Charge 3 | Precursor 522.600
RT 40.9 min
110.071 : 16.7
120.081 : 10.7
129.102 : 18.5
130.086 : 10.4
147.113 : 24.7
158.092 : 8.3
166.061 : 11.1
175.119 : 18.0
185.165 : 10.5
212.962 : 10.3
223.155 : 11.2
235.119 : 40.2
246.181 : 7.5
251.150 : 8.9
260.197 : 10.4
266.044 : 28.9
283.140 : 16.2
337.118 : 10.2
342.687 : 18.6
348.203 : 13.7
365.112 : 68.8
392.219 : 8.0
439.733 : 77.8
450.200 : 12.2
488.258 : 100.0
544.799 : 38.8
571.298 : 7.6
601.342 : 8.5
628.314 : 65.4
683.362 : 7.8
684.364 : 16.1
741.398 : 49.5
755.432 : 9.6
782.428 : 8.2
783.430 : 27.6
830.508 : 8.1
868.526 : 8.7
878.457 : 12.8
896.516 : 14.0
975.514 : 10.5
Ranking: {"NC(triox)VILPHIGSATHR": "90%"}
Elemental formula: C65H108N22O21S
Calculated monoisotopic mass: 1564.7780 Da
Explained intensity: 69%
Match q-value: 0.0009
From protein: Glyoxylate reductase/hydroxypyruvate reductase (GRHPR, F1MB84)
Position in protein: 287-300
Taxon: Bos taurus
Observed mass: 1564.778 Da
Stretches of unproven order: N1-C2, S10-H13
Peak annotations:
- 110.071: imm H
- 158.092: y1-NH3
- 175.119: y1
- 223.155: int. HI-CO
- 235.119: int. PH
- 251.150: int. HI
- 266.044: b2
- 337.118: a3
- 348.203: int. LPH
- 365.112: b3
- 439.733: y8^2
- 488.258: y9^2
- 544.799: y10^2
- 571.298: y5
- 601.342: y11^2
- 628.314: y6
- 741.398: y7
- 878.457: y8
- 975.514: y9

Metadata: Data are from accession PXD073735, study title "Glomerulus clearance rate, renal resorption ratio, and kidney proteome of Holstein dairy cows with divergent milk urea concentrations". This sample is of Bos taurus origin. Conditions of this sample: strain: German Holstein; material: kidney cortex and medulla; medium: total mixed ration, 15% crude protein. Proteolysis: trypsin. Instrument: Q Exactive HF.